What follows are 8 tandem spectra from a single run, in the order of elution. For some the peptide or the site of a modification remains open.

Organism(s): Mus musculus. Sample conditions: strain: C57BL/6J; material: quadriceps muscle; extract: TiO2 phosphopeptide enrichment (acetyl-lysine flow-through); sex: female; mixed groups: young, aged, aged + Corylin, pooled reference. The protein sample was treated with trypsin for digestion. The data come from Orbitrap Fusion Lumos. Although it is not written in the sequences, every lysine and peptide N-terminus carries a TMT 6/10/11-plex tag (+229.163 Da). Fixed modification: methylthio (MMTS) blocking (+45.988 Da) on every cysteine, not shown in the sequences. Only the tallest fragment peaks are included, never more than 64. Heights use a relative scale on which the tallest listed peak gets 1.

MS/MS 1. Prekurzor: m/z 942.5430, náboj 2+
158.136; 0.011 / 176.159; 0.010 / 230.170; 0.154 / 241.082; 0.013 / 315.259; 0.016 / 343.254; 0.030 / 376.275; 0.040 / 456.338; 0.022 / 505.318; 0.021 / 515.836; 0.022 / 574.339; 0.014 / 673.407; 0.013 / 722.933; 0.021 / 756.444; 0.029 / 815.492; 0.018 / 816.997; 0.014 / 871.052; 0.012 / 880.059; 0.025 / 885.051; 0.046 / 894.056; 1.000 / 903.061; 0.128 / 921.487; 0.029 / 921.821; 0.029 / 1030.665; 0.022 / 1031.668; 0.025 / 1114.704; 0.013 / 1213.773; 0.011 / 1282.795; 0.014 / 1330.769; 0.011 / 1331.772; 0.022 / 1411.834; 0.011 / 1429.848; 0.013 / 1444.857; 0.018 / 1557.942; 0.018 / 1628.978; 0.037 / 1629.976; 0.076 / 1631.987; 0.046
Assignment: LLGQDKVS[Phospho]EK
Confidence: 90%
Protein: Protein cordon-bleu (Cobl, Q5NBX1); Measured neutral mass: 1883.071 Da
Peak annotations:
158.136; 0.011 [?] / 176.159; 0.010 [?] / 230.170; 0.154 [tag ion] / 241.082; 0.013 [?] / 315.259; 0.016 [a1] / 343.254; 0.030 [b1] / 376.275; 0.040 [y1] / 456.338; 0.022 [b2] / 505.318; 0.021 [y2] / 515.836; 0.022 [y5-H3PO4^2] / 574.339; 0.014 [y3-H3PO4] / 673.407; 0.013 [y4-H3PO4] / 722.933; 0.021 [?] / 756.444; 0.029 [b5] / 815.492; 0.018 [?] / 816.997; 0.014 [?] / 871.052; 0.012 [?] / 880.059; 0.025 [?] / 885.051; 0.046 [?] / 894.056; 1.000 [?] / 903.061; 0.128 [?] / 921.487; 0.029 [?] / 921.821; 0.029 [?] / 1030.665; 0.022 [y5-H3PO4] / 1031.668; 0.025 [y5-H3PO4 M+1] / 1114.704; 0.013 [?] / 1213.773; 0.011 [?] / 1282.795; 0.014 [?] / 1330.769; 0.011 [y8-H3PO4] / 1331.772; 0.022 [?] / 1411.834; 0.011 [?] / 1429.848; 0.013 [?] / 1444.857; 0.018 [?] / 1557.942; 0.018 [?] / 1628.978; 0.037 [?] / 1629.976; 0.076 [?] / 1631.987; 0.046 [?]

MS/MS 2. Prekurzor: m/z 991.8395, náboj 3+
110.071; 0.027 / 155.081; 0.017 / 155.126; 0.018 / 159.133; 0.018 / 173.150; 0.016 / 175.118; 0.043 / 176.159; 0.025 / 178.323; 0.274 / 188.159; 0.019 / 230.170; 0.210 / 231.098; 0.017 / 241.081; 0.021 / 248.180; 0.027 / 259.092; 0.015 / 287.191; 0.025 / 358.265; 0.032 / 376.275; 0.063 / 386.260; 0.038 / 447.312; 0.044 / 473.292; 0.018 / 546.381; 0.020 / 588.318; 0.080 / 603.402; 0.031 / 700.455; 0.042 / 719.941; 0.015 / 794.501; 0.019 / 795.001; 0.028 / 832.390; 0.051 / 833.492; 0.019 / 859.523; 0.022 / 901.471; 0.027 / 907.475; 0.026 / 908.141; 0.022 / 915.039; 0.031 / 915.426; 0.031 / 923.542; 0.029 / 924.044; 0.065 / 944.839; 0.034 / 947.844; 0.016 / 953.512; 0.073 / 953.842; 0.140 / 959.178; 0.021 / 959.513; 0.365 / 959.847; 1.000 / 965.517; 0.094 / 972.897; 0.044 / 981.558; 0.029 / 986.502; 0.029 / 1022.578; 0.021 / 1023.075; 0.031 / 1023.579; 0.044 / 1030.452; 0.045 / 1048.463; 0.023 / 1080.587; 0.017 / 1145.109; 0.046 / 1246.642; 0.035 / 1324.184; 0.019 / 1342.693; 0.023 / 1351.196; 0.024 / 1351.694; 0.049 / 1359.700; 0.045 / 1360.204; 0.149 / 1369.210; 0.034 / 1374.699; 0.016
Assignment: GVSDEDT[Phospho]DEEKETLKNQLR
Confidence: 90%
Protein: Rab GTPase-activating protein 1 (Rabgap1, A2AWA9); Measured neutral mass: 2972.497 Da
Peak annotations:
110.071; 0.027 [?] / 155.081; 0.017 [?] / 155.126; 0.018 [?] / 159.133; 0.018 [?] / 173.150; 0.016 [?] / 175.118; 0.043 [y1] / 176.159; 0.025 [?] / 178.323; 0.274 [?] / 188.159; 0.019 [?] / 230.170; 0.210 [tag ion] / 231.098; 0.017 [?] / 241.081; 0.021 [?] / 248.180; 0.027 [?] / 259.092; 0.015 [?] / 287.191; 0.025 [b1] / 358.265; 0.032 [a2] / 376.275; 0.063 [?] / 386.260; 0.038 [b2] / 447.312; 0.044 [?] / 473.292; 0.018 [b3] / 546.381; 0.020 [?] / 588.318; 0.080 [b4] / 603.402; 0.031 [?] / 700.455; 0.042 [?] / 719.941; 0.015 [?] / 794.501; 0.019 [y9^2] / 795.001; 0.028 [y9^2 M+1] / 832.390; 0.051 [b6] / 833.492; 0.019 [?] / 859.523; 0.022 [?] / 901.471; 0.027 [?] / 907.475; 0.026 [?] / 908.141; 0.022 [?] / 915.039; 0.031 [?] / 915.426; 0.031 [b7-H3PO4] / 923.542; 0.029 [y11^2] / 924.044; 0.065 [?] / 944.839; 0.034 [?] / 947.844; 0.016 [?] / 953.512; 0.073 [?] / 953.842; 0.140 [?] / 959.178; 0.021 [p-H3PO4^3] / 959.513; 0.365 [?] / 959.847; 1.000 [?] / 965.517; 0.094 [?] / 972.897; 0.044 [?] / 981.558; 0.029 [?] / 986.502; 0.029 [?] / 1022.578; 0.021 [y13-H3PO4^2] / 1023.075; 0.031 [y13-H3PO4^2 M+1] / 1023.579; 0.044 [y13-H3PO4^2 M+2] / 1030.452; 0.045 [b8-H3PO4] / 1048.463; 0.023 [?] / 1080.587; 0.017 [?] / 1145.109; 0.046 [?] / 1246.642; 0.035 [?] / 1324.184; 0.019 [?] / 1342.693; 0.023 [?] / 1351.196; 0.024 [?] / 1351.694; 0.049 [?] / 1359.700; 0.045 [?] / 1360.204; 0.149 [?] / 1369.210; 0.034 [?] / 1374.699; 0.016 [?]

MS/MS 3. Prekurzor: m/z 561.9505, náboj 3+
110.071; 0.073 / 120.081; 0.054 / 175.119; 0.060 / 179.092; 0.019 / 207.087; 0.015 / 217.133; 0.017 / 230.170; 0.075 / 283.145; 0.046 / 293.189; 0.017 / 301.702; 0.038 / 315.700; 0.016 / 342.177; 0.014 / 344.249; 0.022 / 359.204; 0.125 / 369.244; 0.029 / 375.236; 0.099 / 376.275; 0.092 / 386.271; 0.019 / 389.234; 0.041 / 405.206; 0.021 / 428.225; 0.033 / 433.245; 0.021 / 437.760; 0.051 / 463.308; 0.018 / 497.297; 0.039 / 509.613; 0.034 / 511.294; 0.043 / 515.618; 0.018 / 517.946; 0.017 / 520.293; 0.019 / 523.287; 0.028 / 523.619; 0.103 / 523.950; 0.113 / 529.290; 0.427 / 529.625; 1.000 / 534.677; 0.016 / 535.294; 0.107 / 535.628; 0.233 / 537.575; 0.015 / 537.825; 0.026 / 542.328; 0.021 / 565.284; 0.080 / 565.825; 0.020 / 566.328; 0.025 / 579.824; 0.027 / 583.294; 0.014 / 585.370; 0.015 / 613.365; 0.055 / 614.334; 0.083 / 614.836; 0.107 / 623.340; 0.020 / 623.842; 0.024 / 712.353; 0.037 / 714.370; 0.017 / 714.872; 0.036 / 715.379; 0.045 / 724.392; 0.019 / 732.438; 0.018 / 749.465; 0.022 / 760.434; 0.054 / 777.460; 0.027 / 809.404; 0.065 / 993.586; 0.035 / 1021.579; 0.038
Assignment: RPFFPFHS[Phospho]PSR
Confidence: 99%
Protein: Alpha-crystallin B chain (Cryab, P23927); Measured neutral mass: 1682.830 Da
Peak annotations:
110.071; 0.073 [imm. H] / 120.081; 0.054 [imm. F] / 175.119; 0.060 [y1] / 179.092; 0.019 [?] / 207.087; 0.015 [?] / 217.133; 0.017 [?] / 230.170; 0.075 [tag ion] / 283.145; 0.046 [y5-H3PO4^2] / 293.189; 0.017 [?] / 301.702; 0.038 [?] / 315.700; 0.016 [b3^2] / 342.177; 0.014 [y3-NH3] / 344.249; 0.022 [?] / 359.204; 0.125 [y3] / 369.244; 0.029 [?] / 375.236; 0.099 [?] / 376.275; 0.092 [?] / 386.271; 0.019 [b1] / 389.234; 0.041 [b4^2] / 405.206; 0.021 [y7-H3PO4^2] / 428.225; 0.033 [y4-H3PO4] / 433.245; 0.021 [?] / 437.760; 0.051 [b5^2] / 463.308; 0.018 [?] / 497.297; 0.039 [?] / 509.613; 0.034 [?] / 511.294; 0.043 [b6^2] / 515.618; 0.018 [?] / 517.946; 0.017 [?] / 520.293; 0.019 [?] / 523.287; 0.028 [?] / 523.619; 0.103 [?] / 523.950; 0.113 [?] / 529.290; 0.427 [p-H3PO4^3] / 529.625; 1.000 [?] / 534.677; 0.016 [?] / 535.294; 0.107 [?] / 535.628; 0.233 [?] / 537.575; 0.015 [?] / 537.825; 0.026 [?] / 542.328; 0.021 [?] / 565.284; 0.080 [y5-H3PO4] / 565.825; 0.020 [?] / 566.328; 0.025 [?] / 579.824; 0.027 [b7^2] / 583.294; 0.014 [?] / 585.370; 0.015 [?] / 613.365; 0.055 [b3-NH3] / 614.334; 0.083 [b8-H3PO4^2] / 614.836; 0.107 [b8-H3PO4^2 M+1] / 623.340; 0.020 [?] / 623.842; 0.024 [?] / 712.353; 0.037 [y6-H3PO4] / 714.370; 0.017 [?] / 714.872; 0.036 [?] / 715.379; 0.045 [?] / 724.392; 0.019 [?] / 732.438; 0.018 [?] / 749.465; 0.022 [a4] / 760.434; 0.054 [b4-NH3] / 777.460; 0.027 [b4] / 809.404; 0.065 [y7-H3PO4] / 993.586; 0.035 [a6] / 1021.579; 0.038 [b6]

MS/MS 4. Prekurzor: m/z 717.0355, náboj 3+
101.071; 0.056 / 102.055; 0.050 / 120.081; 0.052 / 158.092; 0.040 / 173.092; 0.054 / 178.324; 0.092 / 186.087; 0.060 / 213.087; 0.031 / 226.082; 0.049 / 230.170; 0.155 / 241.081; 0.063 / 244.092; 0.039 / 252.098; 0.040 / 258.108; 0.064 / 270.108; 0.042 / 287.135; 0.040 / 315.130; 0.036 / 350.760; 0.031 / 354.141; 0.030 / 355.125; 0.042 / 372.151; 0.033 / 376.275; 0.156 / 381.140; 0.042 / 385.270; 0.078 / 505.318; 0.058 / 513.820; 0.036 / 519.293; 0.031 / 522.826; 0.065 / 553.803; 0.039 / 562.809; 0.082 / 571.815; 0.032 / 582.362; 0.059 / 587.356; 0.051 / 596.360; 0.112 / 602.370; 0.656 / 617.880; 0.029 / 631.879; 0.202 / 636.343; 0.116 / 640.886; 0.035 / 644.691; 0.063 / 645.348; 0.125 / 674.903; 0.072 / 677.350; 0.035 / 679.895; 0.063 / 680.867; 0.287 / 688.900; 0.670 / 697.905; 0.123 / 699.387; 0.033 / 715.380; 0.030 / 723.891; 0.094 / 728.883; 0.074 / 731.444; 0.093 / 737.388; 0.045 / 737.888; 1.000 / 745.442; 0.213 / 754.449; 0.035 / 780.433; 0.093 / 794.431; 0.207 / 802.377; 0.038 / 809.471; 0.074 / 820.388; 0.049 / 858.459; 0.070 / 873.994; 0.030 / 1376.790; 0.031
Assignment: LKS[Phospho]STSFANIQENAT
Confidence: 60%
Also possible: LKSS[Phospho]TSFANIQENAT - 15%; LKSSTS[Phospho]FANIQENAT - 15%; LKSST[Phospho]SFANIQENAT - 10%
Too few site-determining ions to place the modification firmly.
Protein: Osteopetrosis-associated transmembrane protein 1 (Ostm1, Q8BGT0); Measured neutral mass: 2148.085 Da
Peak annotations under the best match:
101.071; 0.056 [imm. Q] / 102.055; 0.050 [y1-H2O] / 120.081; 0.052 [imm. F] / 158.092; 0.040 [internal AN-CO] / 173.092; 0.054 [y2-H2O] / 178.324; 0.092 [?] / 186.087; 0.060 [internal AN] / 213.087; 0.031 [?] / 226.082; 0.049 [internal EN-H2O] / 230.170; 0.155 [tag ion] / 241.081; 0.063 [?] / 244.092; 0.039 [internal EN] / 252.098; 0.040 [?] / 258.108; 0.064 [internal QE] / 270.108; 0.042 [?] / 287.135; 0.040 [y3-H2O] / 315.130; 0.036 [internal ENA] / 350.760; 0.031 [b2^2] / 354.141; 0.030 [internal QEN-H2O] / 355.125; 0.042 [?] / 372.151; 0.033 [internal QEN] / 376.275; 0.156 [?] / 381.140; 0.042 [?] / 385.270; 0.078 [b3-H3PO4^2] / 505.318; 0.058 [?] / 513.820; 0.036 [?] / 519.293; 0.031 [b5-H2O^2] / 522.826; 0.065 [b6-H3PO4^2] / 553.803; 0.039 [?] / 562.809; 0.082 [b6-H2O^2] / 571.815; 0.032 [b6^2] / 582.362; 0.059 [?] / 587.356; 0.051 [?] / 596.360; 0.112 [b7-H3PO4^2] / 602.370; 0.656 [?] / 617.880; 0.029 [?] / 631.879; 0.202 [b8-H3PO4^2] / 636.343; 0.116 [b7-H2O^2] / 640.886; 0.035 [?] / 644.691; 0.063 [?] / 645.348; 0.125 [b7^2] / 674.903; 0.072 [?] / 677.350; 0.035 [?] / 679.895; 0.063 [?] / 680.867; 0.287 [b8^2] / 688.900; 0.670 [b9-H3PO4^2] / 697.905; 0.123 [?] / 699.387; 0.033 [?] / 715.380; 0.030 [?] / 723.891; 0.094 [?] / 728.883; 0.074 [b9-H2O^2] / 731.444; 0.093 [?] / 737.388; 0.045 [?] / 737.888; 1.000 [b9^2] / 745.442; 0.213 [b10-H3PO4^2] / 754.449; 0.035 [?] / 780.433; 0.093 [?] / 794.431; 0.207 [b10^2] / 802.377; 0.038 [?] / 809.471; 0.074 [b11-H3PO4^2] / 820.388; 0.049 [?] / 858.459; 0.070 [b11^2] / 873.994; 0.030 [b12-H3PO4^2] / 1376.790; 0.031 [b9-H3PO4]

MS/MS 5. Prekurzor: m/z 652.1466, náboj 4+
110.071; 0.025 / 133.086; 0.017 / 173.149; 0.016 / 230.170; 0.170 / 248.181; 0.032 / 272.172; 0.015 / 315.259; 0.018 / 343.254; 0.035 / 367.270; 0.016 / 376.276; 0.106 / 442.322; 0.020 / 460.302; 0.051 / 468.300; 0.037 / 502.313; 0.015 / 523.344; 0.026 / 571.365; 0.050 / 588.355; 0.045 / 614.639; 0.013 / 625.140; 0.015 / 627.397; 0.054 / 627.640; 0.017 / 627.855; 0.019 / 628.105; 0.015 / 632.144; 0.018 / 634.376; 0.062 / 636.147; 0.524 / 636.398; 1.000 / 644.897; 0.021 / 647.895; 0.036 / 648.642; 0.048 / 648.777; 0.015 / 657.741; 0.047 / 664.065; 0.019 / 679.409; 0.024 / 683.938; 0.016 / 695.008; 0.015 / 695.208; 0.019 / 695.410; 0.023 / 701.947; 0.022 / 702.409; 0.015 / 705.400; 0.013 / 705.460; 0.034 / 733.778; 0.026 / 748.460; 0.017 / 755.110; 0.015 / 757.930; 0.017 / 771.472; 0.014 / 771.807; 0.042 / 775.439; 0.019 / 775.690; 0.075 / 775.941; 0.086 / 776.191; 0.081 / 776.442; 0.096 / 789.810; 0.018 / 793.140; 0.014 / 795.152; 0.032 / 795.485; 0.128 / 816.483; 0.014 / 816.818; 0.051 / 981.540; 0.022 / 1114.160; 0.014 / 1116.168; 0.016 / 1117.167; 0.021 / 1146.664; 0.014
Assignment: IVEPLKDIETM[Oxidation]EKK
Confidence: 90%
Protein: Titin (Ttn, A2ASS6); Measured neutral mass: 2604.557 Da
Peak annotations:
110.071; 0.025 [?] / 133.086; 0.017 [?] / 173.149; 0.016 [?] / 230.170; 0.170 [tag ion] / 248.181; 0.032 [?] / 272.172; 0.015 [?] / 315.259; 0.018 [a1] / 343.254; 0.035 [b1] / 367.270; 0.016 [y2^2] / 376.276; 0.106 [y1] / 442.322; 0.020 [b2] / 460.302; 0.051 [?] / 468.300; 0.037 [?] / 502.313; 0.015 [?] / 523.344; 0.026 [?] / 571.365; 0.050 [b3] / 588.355; 0.045 [?] / 614.639; 0.013 [?] / 625.140; 0.015 [?] / 627.397; 0.054 [b7^2] / 627.640; 0.017 [?] / 627.855; 0.019 [?] / 628.105; 0.015 [?] / 632.144; 0.018 [?] / 634.376; 0.062 [?] / 636.147; 0.524 [p-CH4SO^4] / 636.398; 1.000 [p-CH4SO^4 M+1] / 644.897; 0.021 [?] / 647.895; 0.036 [p-NH3^4] / 648.642; 0.048 [?] / 648.777; 0.015 [?] / 657.741; 0.047 [?] / 664.065; 0.019 [?] / 679.409; 0.024 [?] / 683.938; 0.016 [b8^2] / 695.008; 0.015 [?] / 695.208; 0.019 [?] / 695.410; 0.023 [?] / 701.947; 0.022 [?] / 702.409; 0.015 [?] / 705.400; 0.013 [?] / 705.460; 0.034 [?] / 733.778; 0.026 [?] / 748.460; 0.017 [b9^2] / 755.110; 0.015 [y13^3] / 757.930; 0.017 [?] / 771.472; 0.014 [?] / 771.807; 0.042 [?] / 775.439; 0.019 [?] / 775.690; 0.075 [?] / 775.941; 0.086 [?] / 776.191; 0.081 [?] / 776.442; 0.096 [?] / 789.810; 0.018 [?] / 793.140; 0.014 [?] / 795.152; 0.032 [?] / 795.485; 0.128 [?] / 816.483; 0.014 [?] / 816.818; 0.051 [?] / 981.540; 0.022 [?] / 1114.160; 0.014 [?] / 1116.168; 0.016 [?] / 1117.167; 0.021 [?] / 1146.664; 0.014 [?]

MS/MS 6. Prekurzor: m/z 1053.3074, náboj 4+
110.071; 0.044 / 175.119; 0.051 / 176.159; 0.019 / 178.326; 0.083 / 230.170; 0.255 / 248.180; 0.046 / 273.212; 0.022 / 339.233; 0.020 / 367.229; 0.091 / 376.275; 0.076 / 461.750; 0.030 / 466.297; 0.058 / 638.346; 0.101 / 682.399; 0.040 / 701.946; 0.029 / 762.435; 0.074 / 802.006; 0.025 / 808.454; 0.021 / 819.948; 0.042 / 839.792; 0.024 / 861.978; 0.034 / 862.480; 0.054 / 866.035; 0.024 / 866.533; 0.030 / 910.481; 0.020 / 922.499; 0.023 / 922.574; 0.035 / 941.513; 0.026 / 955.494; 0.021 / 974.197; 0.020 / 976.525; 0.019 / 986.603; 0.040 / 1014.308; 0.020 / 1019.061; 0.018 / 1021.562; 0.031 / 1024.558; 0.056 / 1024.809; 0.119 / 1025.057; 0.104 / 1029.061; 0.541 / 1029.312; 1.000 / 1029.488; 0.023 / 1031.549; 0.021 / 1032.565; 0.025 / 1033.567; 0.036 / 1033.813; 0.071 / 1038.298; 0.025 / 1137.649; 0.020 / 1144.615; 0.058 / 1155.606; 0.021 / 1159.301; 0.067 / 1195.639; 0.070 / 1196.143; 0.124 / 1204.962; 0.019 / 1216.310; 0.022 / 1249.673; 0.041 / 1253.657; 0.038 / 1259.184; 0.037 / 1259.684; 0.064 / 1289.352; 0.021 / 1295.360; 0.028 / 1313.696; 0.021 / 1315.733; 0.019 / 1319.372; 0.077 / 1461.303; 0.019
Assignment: HVGDLGNVTAGKDGVANVS[Phospho]IEDRVISLSGEHSIIGR
Confidence: 90%
Protein: Superoxide dismutase [Cu-Zn] (Sod1, P08228); Measured neutral mass: 4209.200 Da
Peak annotations:
110.071; 0.044 [imm. H] / 175.119; 0.051 [y1] / 176.159; 0.019 [?] / 178.326; 0.083 [?] / 230.170; 0.255 [tag ion] / 248.180; 0.046 [?] / 273.212; 0.022 [?] / 339.233; 0.020 [a1] / 367.229; 0.091 [b1] / 376.275; 0.076 [?] / 461.750; 0.030 [b7^2] / 466.297; 0.058 [b2] / 638.346; 0.101 [b4] / 682.399; 0.040 [y6] / 701.946; 0.029 [?] / 762.435; 0.074 [y14^2] / 802.006; 0.025 [?] / 808.454; 0.021 [b6] / 819.948; 0.042 [y15^2] / 839.792; 0.024 [?] / 861.978; 0.034 [b13^2] / 862.480; 0.054 [b13^2 M+1] / 866.035; 0.024 [?] / 866.533; 0.030 [?] / 910.481; 0.020 [?] / 922.499; 0.023 [b7] / 922.574; 0.035 [?] / 941.513; 0.026 [?] / 955.494; 0.021 [y9] / 974.197; 0.020 [?] / 976.525; 0.019 [?] / 986.603; 0.040 [?] / 1014.308; 0.020 [?] / 1019.061; 0.018 [?] / 1021.562; 0.031 [b8] / 1024.558; 0.056 [?] / 1024.809; 0.119 [?] / 1025.057; 0.104 [y19-H3PO4^2] / 1029.061; 0.541 [?] / 1029.312; 1.000 [?] / 1029.488; 0.023 [?] / 1031.549; 0.021 [?] / 1032.565; 0.025 [b17^2] / 1033.567; 0.036 [?] / 1033.813; 0.071 [?] / 1038.298; 0.025 [?] / 1137.649; 0.020 [?] / 1144.615; 0.058 [?] / 1155.606; 0.021 [y11] / 1159.301; 0.067 [?] / 1195.639; 0.070 [y23-H3PO4^2] / 1196.143; 0.124 [y23-H3PO4^2 M+1] / 1204.962; 0.019 [?] / 1216.310; 0.022 [?] / 1249.673; 0.041 [?] / 1253.657; 0.038 [?] / 1259.184; 0.037 [?] / 1259.684; 0.064 [?] / 1289.352; 0.021 [?] / 1295.360; 0.028 [?] / 1313.696; 0.021 [?] / 1315.733; 0.019 [?] / 1319.372; 0.077 [?] / 1461.303; 0.019 [?]

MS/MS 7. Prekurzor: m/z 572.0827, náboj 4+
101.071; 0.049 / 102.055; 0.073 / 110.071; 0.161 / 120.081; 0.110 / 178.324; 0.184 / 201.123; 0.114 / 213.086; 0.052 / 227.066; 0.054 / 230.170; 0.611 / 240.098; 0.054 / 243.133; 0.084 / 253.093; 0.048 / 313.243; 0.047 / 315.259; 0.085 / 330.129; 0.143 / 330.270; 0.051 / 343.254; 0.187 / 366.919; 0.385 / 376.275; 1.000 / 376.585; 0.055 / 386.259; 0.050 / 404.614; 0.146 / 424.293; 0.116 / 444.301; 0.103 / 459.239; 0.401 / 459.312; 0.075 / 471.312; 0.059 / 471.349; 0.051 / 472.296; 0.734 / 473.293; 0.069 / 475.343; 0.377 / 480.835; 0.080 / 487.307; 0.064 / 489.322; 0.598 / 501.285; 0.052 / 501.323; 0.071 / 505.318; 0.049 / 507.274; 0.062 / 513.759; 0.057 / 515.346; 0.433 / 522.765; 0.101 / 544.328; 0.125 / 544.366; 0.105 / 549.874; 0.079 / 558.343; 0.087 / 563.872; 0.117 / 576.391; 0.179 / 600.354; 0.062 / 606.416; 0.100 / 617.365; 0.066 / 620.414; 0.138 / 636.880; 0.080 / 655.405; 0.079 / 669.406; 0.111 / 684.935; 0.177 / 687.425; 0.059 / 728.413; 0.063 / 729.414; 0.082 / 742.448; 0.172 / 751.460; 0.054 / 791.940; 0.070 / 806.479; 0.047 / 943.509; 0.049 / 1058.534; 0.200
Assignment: LKFIS[Phospho]PLEDQTVK
Confidence: 99%
Protein: Titin (Ttn, A2ASS6); Measured neutral mass: 2284.302 Da
Peak annotations:
101.071; 0.049 [imm. Q] / 102.055; 0.073 [imm. E] / 110.071; 0.161 [?] / 120.081; 0.110 [imm. F] / 178.324; 0.184 [?] / 201.123; 0.114 [?] / 213.086; 0.052 [?] / 227.066; 0.054 [?] / 230.170; 0.611 [tag ion] / 240.098; 0.054 [?] / 243.133; 0.084 [?] / 253.093; 0.048 [?] / 313.243; 0.047 [?] / 315.259; 0.085 [a1] / 330.129; 0.143 [?] / 330.270; 0.051 [?] / 343.254; 0.187 [b1] / 366.919; 0.385 [?] / 376.275; 1.000 [y1] / 376.585; 0.055 [?] / 386.259; 0.050 [?] / 404.614; 0.146 [?] / 424.293; 0.116 [b3^2] / 444.301; 0.103 [?] / 459.239; 0.401 [?] / 459.312; 0.075 [?] / 471.312; 0.059 [?] / 471.349; 0.051 [?] / 472.296; 0.734 [?] / 473.293; 0.069 [?] / 475.343; 0.377 [y2] / 480.835; 0.080 [b4^2] / 487.307; 0.064 [?] / 489.322; 0.598 [?] / 501.285; 0.052 [?] / 501.323; 0.071 [?] / 505.318; 0.049 [?] / 507.274; 0.062 [?] / 513.759; 0.057 [?] / 515.346; 0.433 [b5-H3PO4^2] / 522.765; 0.101 [?] / 544.328; 0.125 [?] / 544.366; 0.105 [?] / 549.874; 0.079 [?] / 558.343; 0.087 [?] / 563.872; 0.117 [b6-H3PO4^2] / 576.391; 0.179 [y3] / 600.354; 0.062 [?] / 606.416; 0.100 [?] / 617.365; 0.066 [?] / 620.414; 0.138 [b7-H3PO4^2] / 636.880; 0.080 [?] / 655.405; 0.079 [?] / 669.406; 0.111 [b7^2] / 684.935; 0.177 [b8-H3PO4^2] / 687.425; 0.059 [y4-NH3] / 728.413; 0.063 [?] / 729.414; 0.082 [?] / 742.448; 0.172 [b9-H3PO4^2] / 751.460; 0.054 [?] / 791.940; 0.070 [?] / 806.479; 0.047 [b10-H3PO4^2] / 943.509; 0.049 [?] / 1058.534; 0.200 [?]

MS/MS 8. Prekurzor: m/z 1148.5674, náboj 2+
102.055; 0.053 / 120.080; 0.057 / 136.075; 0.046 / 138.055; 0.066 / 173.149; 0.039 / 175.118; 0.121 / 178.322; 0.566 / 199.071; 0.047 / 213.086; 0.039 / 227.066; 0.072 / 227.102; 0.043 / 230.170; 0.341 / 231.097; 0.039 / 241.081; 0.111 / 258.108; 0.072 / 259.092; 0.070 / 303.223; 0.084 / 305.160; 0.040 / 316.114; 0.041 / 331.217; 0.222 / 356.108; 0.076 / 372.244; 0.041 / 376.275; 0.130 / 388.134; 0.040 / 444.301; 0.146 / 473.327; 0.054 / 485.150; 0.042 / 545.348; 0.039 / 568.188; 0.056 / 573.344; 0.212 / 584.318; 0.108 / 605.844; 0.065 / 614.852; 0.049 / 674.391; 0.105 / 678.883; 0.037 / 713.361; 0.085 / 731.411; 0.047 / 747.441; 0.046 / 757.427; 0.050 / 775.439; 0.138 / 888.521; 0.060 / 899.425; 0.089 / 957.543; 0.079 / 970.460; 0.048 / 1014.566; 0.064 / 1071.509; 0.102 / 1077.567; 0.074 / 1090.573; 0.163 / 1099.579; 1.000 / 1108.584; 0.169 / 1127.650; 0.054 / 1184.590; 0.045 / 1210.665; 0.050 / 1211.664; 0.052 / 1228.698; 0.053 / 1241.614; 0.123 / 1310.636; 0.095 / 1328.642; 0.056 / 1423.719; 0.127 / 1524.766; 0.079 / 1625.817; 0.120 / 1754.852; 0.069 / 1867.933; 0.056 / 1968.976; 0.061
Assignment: TLETTIS[Phospho]GLTAGEEYVFR
Confidence: 99%
Protein: Titin (Ttn, A2ASS6); Measured neutral mass: 2295.120 Da
Peak annotations:
102.055; 0.053 [imm. E] / 120.080; 0.057 [imm. F] / 136.075; 0.046 [imm. Y] / 138.055; 0.066 [?] / 173.149; 0.039 [?] / 175.118; 0.121 [y1] / 178.322; 0.566 [?] / 199.071; 0.047 [?] / 213.086; 0.039 [internal ET-H2O] / 227.066; 0.072 [?] / 227.102; 0.043 [?] / 230.170; 0.341 [tag ion] / 231.097; 0.039 [internal ET] / 241.081; 0.111 [internal EE-H2O] / 258.108; 0.072 [internal AGE] / 259.092; 0.070 [internal EE] / 303.223; 0.084 [a1] / 305.160; 0.040 [y2-NH3] / 316.114; 0.041 [internal GEE] / 331.217; 0.222 [b1] / 356.108; 0.076 [?] / 372.244; 0.041 [?] / 376.275; 0.130 [?] / 388.134; 0.040 [?] / 444.301; 0.146 [b2] / 473.327; 0.054 [?] / 485.150; 0.042 [?] / 545.348; 0.039 [a3] / 568.188; 0.056 [?] / 573.344; 0.212 [b3] / 584.318; 0.108 [y4] / 605.844; 0.065 [?] / 614.852; 0.049 [?] / 674.391; 0.105 [b4] / 678.883; 0.037 [?] / 713.361; 0.085 [y5] / 731.411; 0.047 [?] / 747.441; 0.046 [a5] / 757.427; 0.050 [b5-H2O] / 775.439; 0.138 [b5] / 888.521; 0.060 [b6] / 899.425; 0.089 [y7] / 957.543; 0.079 [b7-H3PO4] / 970.460; 0.048 [y8] / 1014.566; 0.064 [b8-H3PO4] / 1071.509; 0.102 [y9] / 1077.567; 0.074 [?] / 1090.573; 0.163 [?] / 1099.579; 1.000 [p-H3PO4^2] / 1108.584; 0.169 [?] / 1127.650; 0.054 [b9-H3PO4] / 1184.590; 0.045 [y10] / 1210.665; 0.050 [?] / 1211.664; 0.052 [?] / 1228.698; 0.053 [b10-H3PO4] / 1241.614; 0.123 [y11] / 1310.636; 0.095 [y12-H3PO4] / 1328.642; 0.056 [?] / 1423.719; 0.127 [y13-H3PO4] / 1524.766; 0.079 [y14-H3PO4] / 1625.817; 0.120 [y15-H3PO4] / 1754.852; 0.069 [y16-H3PO4] / 1867.933; 0.056 [y17-H3PO4] / 1968.976; 0.061 [?]